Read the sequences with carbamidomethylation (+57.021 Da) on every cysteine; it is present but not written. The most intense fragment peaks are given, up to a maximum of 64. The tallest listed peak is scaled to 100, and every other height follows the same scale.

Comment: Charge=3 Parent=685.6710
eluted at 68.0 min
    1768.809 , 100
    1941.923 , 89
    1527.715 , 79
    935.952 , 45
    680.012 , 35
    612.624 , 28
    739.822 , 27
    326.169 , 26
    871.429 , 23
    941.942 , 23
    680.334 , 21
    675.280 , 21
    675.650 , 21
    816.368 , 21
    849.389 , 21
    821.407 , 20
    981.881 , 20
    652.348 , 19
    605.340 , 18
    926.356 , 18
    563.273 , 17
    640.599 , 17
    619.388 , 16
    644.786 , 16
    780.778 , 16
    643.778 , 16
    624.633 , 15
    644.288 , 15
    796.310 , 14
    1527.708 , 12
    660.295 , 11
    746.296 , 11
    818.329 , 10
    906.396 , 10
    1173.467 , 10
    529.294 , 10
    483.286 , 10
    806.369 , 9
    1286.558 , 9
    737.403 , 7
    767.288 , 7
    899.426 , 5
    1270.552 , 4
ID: LAETLLQLHDDFGENPDK, probability 0.90
Modifications: none
Precursor error: -2.2 ppm
Intensity explained: 23%
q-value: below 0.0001
From protein: cAMP-binding domain of CRP or a regulatory subunit of cAMP-dependent protein kinases (SAMN05444388_105278, A0A1M5P8Y2)
Protein positions: 154-171
Species: Flavobacterium johnsoniae
Neutral mass: 2053.991 Da
Residues whose order the peaks leave open: T4-L5, L6-Q7, H9-D11, F12-K18
Marked peaks: 643.78 -> y11^2 | 806.37 -> y7 | 871.43 -> y15^2 | 935.95 -> y16^2 | 1173.47 -> y10 | 1286.56 -> y11 | 1527.71 -> y13 | 1941.92 -> y17

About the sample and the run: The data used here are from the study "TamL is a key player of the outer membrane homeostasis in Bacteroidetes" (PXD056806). Source species: Flavobacterium johnsoniae. Experimental condition: medium: CYE medium. Protein cleavage by trypsin. What were the spectra measured on? timsTOF Pro.